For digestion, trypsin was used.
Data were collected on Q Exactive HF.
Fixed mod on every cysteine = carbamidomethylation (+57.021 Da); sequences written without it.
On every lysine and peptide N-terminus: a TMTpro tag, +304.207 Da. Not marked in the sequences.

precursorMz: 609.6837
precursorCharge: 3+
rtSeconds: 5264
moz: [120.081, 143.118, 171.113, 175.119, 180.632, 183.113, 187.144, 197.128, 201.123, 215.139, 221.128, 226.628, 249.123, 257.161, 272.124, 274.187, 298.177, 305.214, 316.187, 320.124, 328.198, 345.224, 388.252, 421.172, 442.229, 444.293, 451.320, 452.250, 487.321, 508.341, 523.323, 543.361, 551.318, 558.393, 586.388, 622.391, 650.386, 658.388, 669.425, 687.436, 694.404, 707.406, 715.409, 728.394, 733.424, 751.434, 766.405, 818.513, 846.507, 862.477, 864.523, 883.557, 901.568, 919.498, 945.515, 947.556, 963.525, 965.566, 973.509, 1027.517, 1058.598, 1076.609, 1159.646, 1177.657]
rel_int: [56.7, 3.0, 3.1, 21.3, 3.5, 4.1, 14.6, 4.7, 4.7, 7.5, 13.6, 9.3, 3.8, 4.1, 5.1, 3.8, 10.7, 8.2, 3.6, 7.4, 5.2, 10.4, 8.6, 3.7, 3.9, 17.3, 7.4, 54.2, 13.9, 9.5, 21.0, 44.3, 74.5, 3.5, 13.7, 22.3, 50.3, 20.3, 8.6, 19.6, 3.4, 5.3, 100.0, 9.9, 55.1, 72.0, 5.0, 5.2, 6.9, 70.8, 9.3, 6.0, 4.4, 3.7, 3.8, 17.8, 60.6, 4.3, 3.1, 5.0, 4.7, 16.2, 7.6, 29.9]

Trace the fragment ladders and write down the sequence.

The precursor at m/z 609.6837, charge 3+, has a neutral mass of 1826.029 Da.

y ladder (C-terminus first), start = water + proton (19.018):
y1 175.119: +156.101 = R
y2 274.187: +99.068 = V
y3 345.224: +71.037 = A
y4 444.293: +99.069 = V
y5 543.361: +99.068 = V
y6 658.388: +115.027 = D
y7 715.409: +57.021 = G
y8 862.477: +147.068 = F
y9 963.525: +101.048 = T
y10 1076.609: +113.084 = L/I
y11 1177.657: +101.048 = T
Delta (MH+ - last y): 649.38 = an unread stretch

Series: b; read from: N-terminus; start: a proton (1.007):
b1 452.250: +451.243 = M(+15.99) with the terminal +304.21
b2 551.318: +99.068 = V
b3 650.386: +99.068 = V
b4 751.434: +101.048 = T
b5 864.523: +113.089 = L/I
b6 965.566: +101.043 = T

Result: M[+15.9949]VVTLTFGDVVAVR, 1826.030 Da (calculated). The steps do not tell L from I, so the letters chosen there are not shown by the ladders.

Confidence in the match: 0.99
Peak identities:
120.081	immonium F
143.118	internal VA-CO
171.113	internal VA
175.119	y1
183.113	internal VT-H2O
187.144	internal TL-CO
197.128	internal TL-H2O
201.123	internal VT
215.139	internal TL
221.128	internal TF-CO
249.123	internal TF
257.161	y2-NH3
272.124	internal GDV
274.187	y2
298.177	internal TLT-H2O
305.214	intact tag
316.187	internal TLT
320.124	internal FGD
328.198	y3-NH3
345.224	y3
421.172	internal TFGD
444.293	y4
452.250	b1
487.321	b2-CH4SO
523.323	a2
543.361	y5
551.318	b2
586.388	b3-CH4SO
622.391	a3
650.386	b3
658.388	y6
687.436	b4-CH4SO
715.409	y7
733.424	b4-H2O
751.434	b4
846.507	b5-H2O
862.477	y8
864.523	b5
901.568	b6-CH4SO
945.515	y9-H2O
947.556	b6-H2O
963.525	y9
965.566	b6
1058.598	y10-H2O
1076.609	y10
1159.646	y11-H2O
1177.657	y11